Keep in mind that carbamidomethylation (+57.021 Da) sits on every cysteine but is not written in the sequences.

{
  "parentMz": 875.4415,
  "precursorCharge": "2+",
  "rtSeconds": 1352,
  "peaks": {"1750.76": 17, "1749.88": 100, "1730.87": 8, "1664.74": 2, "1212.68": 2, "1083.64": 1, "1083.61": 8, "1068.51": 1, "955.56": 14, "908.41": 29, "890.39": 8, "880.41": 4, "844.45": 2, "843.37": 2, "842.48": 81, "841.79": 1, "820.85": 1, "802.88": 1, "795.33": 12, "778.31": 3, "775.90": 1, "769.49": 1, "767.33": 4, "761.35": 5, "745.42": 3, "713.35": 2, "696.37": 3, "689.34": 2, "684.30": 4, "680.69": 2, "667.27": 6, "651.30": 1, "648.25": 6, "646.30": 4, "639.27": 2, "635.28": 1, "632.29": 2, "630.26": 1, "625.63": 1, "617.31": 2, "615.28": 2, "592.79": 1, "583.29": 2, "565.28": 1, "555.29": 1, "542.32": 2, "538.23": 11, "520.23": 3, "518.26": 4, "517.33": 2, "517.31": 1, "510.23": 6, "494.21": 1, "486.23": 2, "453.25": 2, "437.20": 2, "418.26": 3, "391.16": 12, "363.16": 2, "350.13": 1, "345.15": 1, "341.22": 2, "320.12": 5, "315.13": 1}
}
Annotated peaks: 320.12 b3, 363.16 a4, 391.16 b4, 418.26 y4, 510.23 a5, 517.33 y5, 518.26 FEQI internal, 538.23 b5, 542.32 y10(2+), 639.27 a6, 667.27 b6, 745.42 y7, 767.33 a7, 778.31 b7-17, 795.33 b7, 842.48 y8, 880.41 a8, 890.39 b8-18, 908.41 b8, 955.56 y9, 1083.61 y10, 1212.68 y11, 1749.88 prec
First choice: FDGAFEQIPPMVSAIK (near certain, 99%)
Modified residues: none; Formula: C81H124N18O23S; Mass error: -7.0 ppm; Explained intensity: 76%; Bond coverage: 9 of 15; Source protein: tRNA pseudouridine synthase B (truB, B2UQ50); Residues: 115-130; Measured neutral mass: 1748.868 Da; Order not fixed by the main ion series: F1-G3, P10-M11, S13-K16

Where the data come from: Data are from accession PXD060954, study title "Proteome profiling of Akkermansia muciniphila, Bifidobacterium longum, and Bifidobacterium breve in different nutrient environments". Sample origin: Akkermansia muciniphila ATCC BAA-835. Sample details: strain: ATCC BAA-835; treatment: monoculture; medium: BHI base medium; material: cell pellet; time: 24 h. The protease here was trypsin. The mass spectrometer was timsTOF Pro.